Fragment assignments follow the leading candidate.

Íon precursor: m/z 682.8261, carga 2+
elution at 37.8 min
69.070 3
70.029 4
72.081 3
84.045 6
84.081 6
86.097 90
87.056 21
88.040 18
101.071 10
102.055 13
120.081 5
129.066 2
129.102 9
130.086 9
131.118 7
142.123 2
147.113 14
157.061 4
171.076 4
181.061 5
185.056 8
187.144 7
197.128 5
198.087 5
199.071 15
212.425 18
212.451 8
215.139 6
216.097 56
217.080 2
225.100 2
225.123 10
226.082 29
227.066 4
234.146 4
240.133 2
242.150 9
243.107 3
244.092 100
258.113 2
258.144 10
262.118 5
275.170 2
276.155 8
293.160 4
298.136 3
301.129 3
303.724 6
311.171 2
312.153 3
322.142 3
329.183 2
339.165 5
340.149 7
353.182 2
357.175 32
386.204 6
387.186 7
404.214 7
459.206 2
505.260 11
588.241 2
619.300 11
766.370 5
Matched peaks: 147.113 [y1+], 276.155 [y2+], 404.214 [y3+], 505.260 [y4+], 619.300 [y5+], 766.370 [y6+], 244.092 [b2+], 357.175 [b3+], 129.102 [y1-H2O+], 130.086 [y1-NH3+], 258.144 [y2-H2O+], 386.204 [y3-H2O+], 387.186 [y3-NH3+], 226.082 [b2-H2O+], 227.066 [b2-NH3+], 339.165 [b3-H2O+], 340.149 [b3-NH3+], 87.056 [a1+], 216.097 [a2+], 329.183 [a3+], 242.150 [int(IQ)], 243.107 [int(QN)], 262.118 [int(NF)], 84.045 [E-H2O immonium], 84.081 [K-NH3 immonium], 86.097 [L/I immonium], 101.071 [Q immonium], 102.055 [E immonium], 120.081 [F immonium]
Interpretation: NEIQNFNTQEK
Match confidence: 0.99
Alternatives: n/a
Chemical formula: C57H89N17O22 | Precursor neutral mass: 1363.638 Da

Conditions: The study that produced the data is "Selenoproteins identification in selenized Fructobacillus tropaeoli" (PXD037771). Species: Fructobacillus tropaeoli. Cleavage enzyme: trypsin. Fragmentation was carried out by HCD, with Q Exactive HF as the instrument.